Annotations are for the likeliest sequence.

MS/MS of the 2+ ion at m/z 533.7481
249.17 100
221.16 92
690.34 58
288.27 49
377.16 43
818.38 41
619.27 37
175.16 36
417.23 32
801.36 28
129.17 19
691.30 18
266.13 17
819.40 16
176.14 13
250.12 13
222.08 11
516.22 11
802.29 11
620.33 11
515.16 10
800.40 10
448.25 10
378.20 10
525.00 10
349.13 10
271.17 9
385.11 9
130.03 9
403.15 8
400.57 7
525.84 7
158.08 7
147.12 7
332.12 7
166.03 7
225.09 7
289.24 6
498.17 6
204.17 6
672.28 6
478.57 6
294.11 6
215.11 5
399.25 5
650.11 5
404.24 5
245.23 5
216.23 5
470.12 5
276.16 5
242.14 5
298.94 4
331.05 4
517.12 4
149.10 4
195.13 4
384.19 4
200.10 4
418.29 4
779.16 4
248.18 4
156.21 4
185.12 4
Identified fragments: {"b2": 249.17, "a2": 221.16, "y6": 690.34, "y2": 288.27, "b3": 377.16, "y7": 818.38, "y5": 619.27, "y1": 175.16, "y3": 417.23, "y7-NH3": 801.36, "y6 isotope": 691.30, "y7 isotope": 819.40, "y7-NH3 isotope": 802.29, "y5 isotope": 620.33, "y4-NH3": 515.16, "y7-H2O": 800.40, "b4": 448.25, "b3 isotope": 378.20, "prec-H2O++": 525.00, "a3": 349.13, "y2-NH3": 271.17, "y1-NH3": 158.08, "y6-H2O": 672.28, "y3-H2O": 399.25, "y3 isotope": 418.29}
Plausible peptides:
- (-17.03)-QHQASDEIR, almost certain, 99%
Mods: ammonia loss on the N-terminus
Theoretical neutral mass: 1065.4839 Da
Mass error: -2.1 ppm
Share of listed intensity explained: 71%
Protein match: Spectrin beta chain, erythrocytic (Sptb, P15508)
Taxon: Mus musculus
Neutral mass: 1065.482 Da

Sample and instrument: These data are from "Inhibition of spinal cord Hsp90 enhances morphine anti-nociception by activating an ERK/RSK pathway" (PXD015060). The origin of the sample is Mus musculus. Tandem mass spectra were obtained on Orbitrap Fusion Lumos. Fragments were measured at unit resolution, so match them within 0.5 m/z.